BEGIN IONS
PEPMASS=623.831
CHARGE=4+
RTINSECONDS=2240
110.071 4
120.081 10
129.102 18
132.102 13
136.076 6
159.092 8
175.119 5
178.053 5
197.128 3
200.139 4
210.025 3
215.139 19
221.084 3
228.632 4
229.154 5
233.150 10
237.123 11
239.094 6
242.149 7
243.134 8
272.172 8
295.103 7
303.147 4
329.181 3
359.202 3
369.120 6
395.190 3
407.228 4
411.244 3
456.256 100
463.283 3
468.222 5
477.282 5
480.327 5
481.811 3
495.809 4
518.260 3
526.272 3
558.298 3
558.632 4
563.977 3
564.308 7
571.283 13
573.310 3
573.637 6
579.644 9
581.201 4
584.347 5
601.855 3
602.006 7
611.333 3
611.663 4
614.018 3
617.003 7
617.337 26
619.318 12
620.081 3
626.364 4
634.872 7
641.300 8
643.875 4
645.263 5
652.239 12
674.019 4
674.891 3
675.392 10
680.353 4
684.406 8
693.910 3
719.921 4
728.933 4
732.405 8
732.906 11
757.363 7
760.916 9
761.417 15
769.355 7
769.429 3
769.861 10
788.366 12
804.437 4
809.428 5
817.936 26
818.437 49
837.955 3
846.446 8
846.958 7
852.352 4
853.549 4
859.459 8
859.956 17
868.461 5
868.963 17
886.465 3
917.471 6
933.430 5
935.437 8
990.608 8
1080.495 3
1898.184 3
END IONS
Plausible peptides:
  EIVHKPGPITLTVAKC(+47.98)WDPSPR, doubtful, 30%
  another sequence or form, leaning, 70%
Observed mass: 2491.295 Da
Fragment assignments:
- H immonium, 110.071
- W immonium, 159.092
- y1, 175.119
- a2, 215.139
- y4^2, 228.632
- b2, 243.134
- y2, 272.172
- y3, 359.202
- y4, 456.256
- b9-H2O^2, 477.282
- y5, 571.283
- int. KC(+47.98)WD, 581.201
- b11-H2O^2, 584.347
- b12-H2O^2, 634.872
- b12^2, 643.875
- b13-H2O^2, 684.406
- b14-H2O^2, 719.921
- b14^2, 728.933
- y6, 757.363
- b16-H2O^2, 859.459
- b16-NH3^2, 859.956

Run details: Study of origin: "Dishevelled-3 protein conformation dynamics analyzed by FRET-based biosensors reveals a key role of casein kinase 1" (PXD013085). Sample organism: Homo sapiens. Recorded for this sample: strain: HEK293; material: immunoprecipitated FLAG-DVL3 gel band from cells; genotype: FLAG-DVL3 overexpression; extract: in-gel trypsin/chymotrypsin digest, unenriched; method: nanoLC-MS/MS DDA HCD, 65 min gradient. Protein digestion was performed with trypsin. Fragmentation was done with HCD.